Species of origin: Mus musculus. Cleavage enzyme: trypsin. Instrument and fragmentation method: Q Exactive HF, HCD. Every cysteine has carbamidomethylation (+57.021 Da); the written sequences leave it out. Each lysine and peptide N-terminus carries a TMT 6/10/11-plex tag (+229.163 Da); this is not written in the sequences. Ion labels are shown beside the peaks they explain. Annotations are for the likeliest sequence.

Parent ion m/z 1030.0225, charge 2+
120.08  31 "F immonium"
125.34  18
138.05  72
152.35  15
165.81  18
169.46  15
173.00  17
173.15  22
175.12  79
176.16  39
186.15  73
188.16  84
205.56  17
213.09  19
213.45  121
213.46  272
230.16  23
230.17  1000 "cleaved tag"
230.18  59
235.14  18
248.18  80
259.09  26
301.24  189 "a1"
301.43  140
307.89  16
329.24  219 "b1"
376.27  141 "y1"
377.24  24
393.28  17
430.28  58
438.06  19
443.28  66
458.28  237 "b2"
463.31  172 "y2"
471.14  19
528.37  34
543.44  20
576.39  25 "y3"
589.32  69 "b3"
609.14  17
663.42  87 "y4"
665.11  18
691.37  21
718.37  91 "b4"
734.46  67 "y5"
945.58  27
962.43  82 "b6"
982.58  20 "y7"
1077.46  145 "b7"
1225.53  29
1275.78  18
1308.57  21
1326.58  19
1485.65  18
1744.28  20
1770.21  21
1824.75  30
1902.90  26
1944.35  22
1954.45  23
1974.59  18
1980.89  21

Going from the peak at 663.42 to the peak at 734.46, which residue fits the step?
The two peaks differ by 71.04; this matches alanine (A), residue mass 71.04.

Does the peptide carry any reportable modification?
Nope.

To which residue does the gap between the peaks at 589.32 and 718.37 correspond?
The two peaks differ by 129.05; this matches glutamate (E), residue mass 129.04.

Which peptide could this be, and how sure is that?
VEMEEDDFTASLSK
P(correct): 0.99

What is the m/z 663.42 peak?
For m/z 663.42, the assignment is y4: the last 4 residues (SLSK), charge 1+.

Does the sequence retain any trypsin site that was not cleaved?
None present.

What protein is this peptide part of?
Voltage-dependent calcium channel subunit alpha-2/delta-1 (Cacna2d1, O08532), residues 958 to 971.

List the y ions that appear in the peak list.
y1, y2, y3, y4, y5 and y7.